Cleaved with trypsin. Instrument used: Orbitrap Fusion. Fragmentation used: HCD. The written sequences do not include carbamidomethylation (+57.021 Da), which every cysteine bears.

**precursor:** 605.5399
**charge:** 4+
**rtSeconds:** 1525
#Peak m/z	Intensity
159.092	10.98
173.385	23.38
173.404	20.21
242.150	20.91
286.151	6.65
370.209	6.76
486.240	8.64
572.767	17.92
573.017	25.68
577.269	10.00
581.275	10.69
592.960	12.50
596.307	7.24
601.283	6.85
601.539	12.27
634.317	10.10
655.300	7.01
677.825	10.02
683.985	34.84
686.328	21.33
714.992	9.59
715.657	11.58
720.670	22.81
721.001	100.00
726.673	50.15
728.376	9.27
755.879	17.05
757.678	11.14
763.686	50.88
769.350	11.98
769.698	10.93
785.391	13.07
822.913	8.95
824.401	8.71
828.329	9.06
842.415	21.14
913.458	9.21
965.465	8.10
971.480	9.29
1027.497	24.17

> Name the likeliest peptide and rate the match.
IQQSADEHGVSPQAWVDHTASR [99%]

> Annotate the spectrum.
286.151 = y5++; 686.328 = y6; 785.391 = y7; 971.480 = y8; 486.240 = y8++; 634.317 = y11++; 677.825 = y12++; 755.879 = y14++; 824.401 = y15++; 592.960 = y16+++; 683.985 = y19+++; 726.673 = y20+++; 769.350 = y21+++; 242.150 = b2; 370.209 = b3; 577.269 = y10-NH3++; 601.283 = p-NH3++++; 159.092 = Imm-W